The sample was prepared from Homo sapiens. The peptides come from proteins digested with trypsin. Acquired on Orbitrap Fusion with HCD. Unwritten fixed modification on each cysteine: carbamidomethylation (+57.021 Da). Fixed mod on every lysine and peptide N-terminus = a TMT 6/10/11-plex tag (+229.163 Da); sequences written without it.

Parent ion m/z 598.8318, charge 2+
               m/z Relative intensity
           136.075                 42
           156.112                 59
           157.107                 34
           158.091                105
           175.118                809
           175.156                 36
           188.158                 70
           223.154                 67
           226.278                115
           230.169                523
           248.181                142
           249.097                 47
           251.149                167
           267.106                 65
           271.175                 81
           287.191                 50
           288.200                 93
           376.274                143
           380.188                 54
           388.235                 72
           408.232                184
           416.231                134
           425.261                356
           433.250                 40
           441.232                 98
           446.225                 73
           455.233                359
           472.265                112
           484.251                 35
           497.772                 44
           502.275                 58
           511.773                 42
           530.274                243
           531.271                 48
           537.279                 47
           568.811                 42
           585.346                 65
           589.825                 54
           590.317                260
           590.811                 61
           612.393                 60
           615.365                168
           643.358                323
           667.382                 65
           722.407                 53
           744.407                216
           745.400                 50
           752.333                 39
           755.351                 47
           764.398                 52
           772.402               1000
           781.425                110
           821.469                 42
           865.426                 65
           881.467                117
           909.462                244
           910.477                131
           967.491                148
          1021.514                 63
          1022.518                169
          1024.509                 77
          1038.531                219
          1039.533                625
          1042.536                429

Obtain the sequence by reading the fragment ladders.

In neutral form, the 2+ precursor at m/z 598.8318 has a mass of 1195.649 Da.

y series, reading in from the C-terminus, initial value water plus a proton (19.018):
y1 175.118: +156.100 = R
y2 288.200: +113.082 = L/I
y3 425.261: +137.061 = H
y5 667.382: +242.121 = a gap that fits E + L/I, or N + Q (order open)
y6 781.425: +114.043 = N
y7 910.477: +129.052 = E
Step from the last y ion to MH+: 286.18 = G with the terminal +229.16

b series (read from the N-terminus; start 1.007, a proton):
b1 287.191: +286.184 = G with the terminal +229.16
b2 416.231: +129.040 = E
b3 530.274: +114.043 = N
b4 643.358: +113.084 = L/I
b5 772.402: +129.044 = E
b6 909.462: +137.060 = H
Between the last b ion and the whole peptide (MH+ - H2O): 269.18 = a gap that fits L/I + R (order open)

GENLEHLR is the matched peptide, and its calculated mass is 1195.651 Da. The mass differences alone cannot distinguish L from I.

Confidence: confident, 99%
Peak annotations: {"y1": 175.12, "y2": 288.20, "y3": 425.26, "y5": 667.38, "y6": 781.43, "y7": 910.48, "b1": 287.19, "b2": 416.23, "b3": 530.27, "b4": 643.36, "b5": 772.40, "b6": 909.46, "b6(2+)": 455.23, "b7(2+)": 511.77, "y1-H2O": 157.11, "y1-NH3": 158.09, "y2-NH3": 271.18, "y3-NH3": 408.23, "y4-NH3": 537.28, "y6-NH3": 764.40, "b6-H2O(2+)": 446.23, "a2": 388.24, "a3": 502.28, "a4": 615.37, "a5": 744.41, "a6": 881.47, "parent-H2O(2+)": 589.83, "parent-NH3(2+)": 590.32, "internal-HL-CO": 223.15, "internal-EH-H2O": 249.10, "internal-HL": 251.15, "internal-EH": 267.11, "internal-LEH": 380.19, "whole tag": 230.17}